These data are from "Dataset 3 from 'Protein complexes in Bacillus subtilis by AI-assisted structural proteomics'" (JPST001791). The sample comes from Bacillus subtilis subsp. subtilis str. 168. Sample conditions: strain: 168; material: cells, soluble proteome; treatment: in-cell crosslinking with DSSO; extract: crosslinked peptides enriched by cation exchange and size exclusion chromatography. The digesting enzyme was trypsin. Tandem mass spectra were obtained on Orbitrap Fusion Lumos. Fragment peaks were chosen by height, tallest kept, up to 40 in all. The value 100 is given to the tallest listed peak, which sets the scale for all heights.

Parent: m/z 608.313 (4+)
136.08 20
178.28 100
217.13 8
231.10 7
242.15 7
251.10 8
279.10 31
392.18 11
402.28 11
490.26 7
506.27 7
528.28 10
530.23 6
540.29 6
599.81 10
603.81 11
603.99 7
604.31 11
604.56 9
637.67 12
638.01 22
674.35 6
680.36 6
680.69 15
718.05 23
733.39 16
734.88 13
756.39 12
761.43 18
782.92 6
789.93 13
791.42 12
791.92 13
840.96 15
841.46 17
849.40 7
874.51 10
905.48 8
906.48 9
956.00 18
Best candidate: YDLQTEVLNEDHVLPFDVRK
Est. probability: 99%
Runners-up: -
Modifications: none
Formula: C109H168N28O35
Calculated mass: 2429.2227 Da
Matched intensity: 62%
Bonds covered: 11 of 19
Source protein: Putative adenine deaminase YerA (yerA, O34909)
Position in protein: 147-166
Species: Bacillus subtilis
Neutral mass: 2429.223 Da
Residues the ladder does not order: N9-V13, P15-D17, V18-K20
Peak identities:
imm. Y: 136.08
int(TE): 231.10
int(LQ): 242.15
a2+: 251.10
b2+: 279.10
b3+: 392.18
y3+: 402.28
y12+++: 490.26
parent-H2O++++: 603.81
y15+++: 603.99
y16+++: 637.67
y16+++ isotope: 638.01
y17+++: 680.36
y17+++ isotope: 680.69
y18+++: 718.05
y12++: 734.88
y19+++: 756.39
y6+: 761.43
y13-NH3++: 782.92
y13++: 791.42
y13++ isotope: 791.92
y14++: 840.96
y14++ isotope: 841.46
b7+: 849.40
y7+: 874.51
y15++: 905.48
y16++: 956.00